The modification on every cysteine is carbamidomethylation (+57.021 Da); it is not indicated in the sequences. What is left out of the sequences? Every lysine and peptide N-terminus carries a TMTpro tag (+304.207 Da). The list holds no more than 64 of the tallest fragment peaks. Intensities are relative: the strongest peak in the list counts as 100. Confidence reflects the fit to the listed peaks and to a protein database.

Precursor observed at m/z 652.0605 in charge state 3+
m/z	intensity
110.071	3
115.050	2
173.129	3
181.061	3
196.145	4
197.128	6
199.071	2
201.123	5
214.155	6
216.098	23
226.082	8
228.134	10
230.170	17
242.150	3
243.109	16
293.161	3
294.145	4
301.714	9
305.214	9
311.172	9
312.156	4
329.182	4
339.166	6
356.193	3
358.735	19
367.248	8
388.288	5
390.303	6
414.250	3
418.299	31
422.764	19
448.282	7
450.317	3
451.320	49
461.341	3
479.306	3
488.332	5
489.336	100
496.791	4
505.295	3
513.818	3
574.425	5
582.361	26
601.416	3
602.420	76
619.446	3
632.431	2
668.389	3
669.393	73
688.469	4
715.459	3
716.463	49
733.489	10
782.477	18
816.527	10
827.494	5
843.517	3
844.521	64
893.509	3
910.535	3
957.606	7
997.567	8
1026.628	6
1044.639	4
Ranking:
  LALNQISQISMK	secure, 99%
Matched intensity: 78%; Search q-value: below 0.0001; Precursor neutral mass: 1953.160 Da; Order taken from the database: none
Assigned peaks: 173.13: int(IS-CO) | 201.12: int(IS) | 214.16: int(QI-CO) | 216.10: int(SQ) | 228.13: int(LN) | 242.15: int(QI) | 243.11: int(NQ) | 305.21: cleaved tag | 311.17: int(QIS-H2O) | 329.18: int(QIS) | 356.19: int(LNQ) | 390.30: a1 | 418.30: b1 | 451.32: y1 | 461.34: a2 | 489.34: b2 | 574.43: a3 | 582.36: y2 | 602.42: b3 | 669.39: y3 | 688.47: a4 | 716.46: b4 | 782.48: y4 | 816.53: a5 | 827.49: b5-NH3 | 844.52: b5 | 893.51: y5-NH3 | 910.54: y5 | 957.61: b6 | 997.57: y6 | 1026.63: b7-H2O | 1044.64: b7

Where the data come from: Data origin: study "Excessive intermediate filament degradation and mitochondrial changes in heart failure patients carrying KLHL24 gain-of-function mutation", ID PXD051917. The sample comes from Homo sapiens. The digest was prepared with trypsin. For these measurements the instrument was Orbitrap Exploris 480 and fragmentation was done by HCD.